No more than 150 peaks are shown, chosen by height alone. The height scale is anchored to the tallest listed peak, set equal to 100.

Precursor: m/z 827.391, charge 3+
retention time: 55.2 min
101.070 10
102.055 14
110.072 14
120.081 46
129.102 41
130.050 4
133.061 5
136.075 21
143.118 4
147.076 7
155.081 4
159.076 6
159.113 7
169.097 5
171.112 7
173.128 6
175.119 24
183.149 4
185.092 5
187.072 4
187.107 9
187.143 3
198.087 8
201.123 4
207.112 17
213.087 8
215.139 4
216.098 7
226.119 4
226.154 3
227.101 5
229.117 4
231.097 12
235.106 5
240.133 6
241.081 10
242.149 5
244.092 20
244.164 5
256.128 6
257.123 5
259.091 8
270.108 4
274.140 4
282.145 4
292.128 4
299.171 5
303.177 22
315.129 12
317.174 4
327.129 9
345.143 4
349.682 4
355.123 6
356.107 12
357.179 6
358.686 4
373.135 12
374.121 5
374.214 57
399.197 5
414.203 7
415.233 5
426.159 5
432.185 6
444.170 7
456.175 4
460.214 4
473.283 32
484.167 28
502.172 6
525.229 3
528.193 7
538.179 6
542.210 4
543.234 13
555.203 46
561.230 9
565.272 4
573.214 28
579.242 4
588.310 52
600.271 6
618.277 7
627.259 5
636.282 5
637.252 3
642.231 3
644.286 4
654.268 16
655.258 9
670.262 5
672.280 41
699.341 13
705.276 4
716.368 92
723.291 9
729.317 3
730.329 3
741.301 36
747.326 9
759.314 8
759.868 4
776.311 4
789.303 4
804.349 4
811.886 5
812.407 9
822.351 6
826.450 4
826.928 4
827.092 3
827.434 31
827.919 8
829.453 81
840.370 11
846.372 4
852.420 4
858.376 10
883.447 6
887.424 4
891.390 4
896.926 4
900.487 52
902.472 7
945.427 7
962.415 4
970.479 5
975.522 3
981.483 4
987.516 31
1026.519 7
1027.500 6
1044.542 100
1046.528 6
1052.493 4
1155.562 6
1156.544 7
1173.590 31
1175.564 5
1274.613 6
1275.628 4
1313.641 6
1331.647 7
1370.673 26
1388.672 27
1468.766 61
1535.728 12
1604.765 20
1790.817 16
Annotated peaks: y(1) at 175.119, y(2) at 303.177, y(3) at 374.214, y(4) at 473.283, y(5) at 588.310, y(6) at 716.368, y(6)^2+ at 358.686, y(7) at 829.453, y(7)^2+ at 415.233, y(8) at 900.487, y(9) at 987.516, y(10) at 1044.542, y(11) at 1173.590, y(13) at 1331.647, y(14) at 1388.672, y(15) at 1535.728, y(16)^2+ at 811.886, b(2) at 259.091, b(3) at 374.121, b(4) at 502.172, b(5) at 573.214, b(6) at 672.280, b(7) at 759.314, b(8) at 858.376, b(9) at 945.427, y(6)-17 at 699.341, y(6)-18^2+ at 349.682, y(10)-18 at 1026.519, y(11)-18 at 1155.562, y(11)-17 at 1156.544, y(13)-18 at 1313.641, y(14)-18 at 1370.673, y(15)-17^2+ at 759.868, y(16)-18 at 1604.765, y(17)-18^2+ at 852.420, y(20)-17^2+ at 981.483, b(2)-18 at 241.081, b(3)-18 at 356.107, b(4)-18 at 484.167, b(5)-18 at 555.203, b(6)-18 at 654.268, b(6)-17 at 655.258, b(7)-18 at 741.301, b(8)-18 at 840.370, a(1) at 102.055, a(2) at 231.097, a(6) at 644.286, int(AV-28) at 143.118, int(GT) at 159.076, int(VS-28) at 159.113, int(VS-18) at 169.097, int(AV) at 171.112, int(EG) at 187.072, int(VS) at 187.107, int(GGT-18) at 198.087, int(SF-28) at 207.112, int(GGT) at 216.098, int(SF) at 235.106, int(LQ) at 242.149, int(DQ) at 244.092, int(SVS-18) at 256.128, int(SVS) at 274.140, int(SFG) at 292.128, int(QAV) at 299.171, int(DQA) at 315.129, int(EDQ-18) at 355.123, int(LQD) at 357.179, int(EDQ) at 373.135, int(EDQA) at 444.170, Imm-Q at 101.070, Imm-F at 120.081
Match: EEDQAVSVSFGGTEGSALQDVAQR (0.99)
Modifications: none
Backbone bonds with an ion: 21 of 23
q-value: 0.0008
Precursor neutral mass: 2479.151 Da

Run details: Source organism: Mus musculus. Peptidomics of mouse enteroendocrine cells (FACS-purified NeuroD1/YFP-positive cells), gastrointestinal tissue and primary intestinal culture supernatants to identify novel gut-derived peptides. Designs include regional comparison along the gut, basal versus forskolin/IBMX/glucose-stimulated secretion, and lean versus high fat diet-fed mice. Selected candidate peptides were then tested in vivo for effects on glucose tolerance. Take into account that no protease digestion was applied to these peptides. Spectra were acquired on Q Exactive.